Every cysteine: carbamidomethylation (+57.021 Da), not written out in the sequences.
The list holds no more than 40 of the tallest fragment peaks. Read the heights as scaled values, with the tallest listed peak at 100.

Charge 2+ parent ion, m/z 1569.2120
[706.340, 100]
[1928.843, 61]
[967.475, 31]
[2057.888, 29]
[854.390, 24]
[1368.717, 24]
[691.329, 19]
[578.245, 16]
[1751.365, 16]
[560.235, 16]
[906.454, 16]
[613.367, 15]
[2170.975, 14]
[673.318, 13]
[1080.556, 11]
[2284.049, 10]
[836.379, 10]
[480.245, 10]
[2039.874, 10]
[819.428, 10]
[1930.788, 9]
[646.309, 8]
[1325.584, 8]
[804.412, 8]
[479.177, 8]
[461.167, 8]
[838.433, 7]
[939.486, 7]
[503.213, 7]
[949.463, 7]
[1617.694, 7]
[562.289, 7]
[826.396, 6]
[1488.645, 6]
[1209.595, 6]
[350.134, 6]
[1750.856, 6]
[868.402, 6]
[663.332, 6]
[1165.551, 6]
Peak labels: b3 at 350.134, b4-H2O at 461.167, b4 at 479.177, y4 at 480.245, int. PEFE at 503.213, b5-H2O at 560.235, b5 at 578.245, a6 at 663.332, b6-H2O at 673.318, b6 at 691.329, y6 at 706.340, y7 at 819.428, a7 at 826.396, b7-H2O at 836.379, b7 at 854.390, y8 at 906.454, a8 at 939.486, b8-H2O at 949.463, b8 at 967.475, b9 at 1080.556, y10 at 1165.551, b10 at 1209.595, y11 at 1325.584, y12 at 1488.645, y13 at 1617.694, y16 at 1928.843, y17-H2O at 2039.874, y17 at 2057.888, y18 at 2170.975, y19 at 2284.049
Interpretation: EGYEVLYLIEPVDEYCMQSLPEFEGK 90%
Modifications: only the fixed ones
Elemental formula: C142H209N29O47S2
Calculated monoisotopic mass: 3136.4297 Da
Precursor mass error: -6.5 ppm
Explained intensity: 82%
Taxon: Nematostella vectensis
Precursor neutral mass: 3136.409 Da

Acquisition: The biological source of the sample is Nematostella vectensis. The digesting enzyme was trypsin. Instrument = Q Exactive; fragmentation = HCD.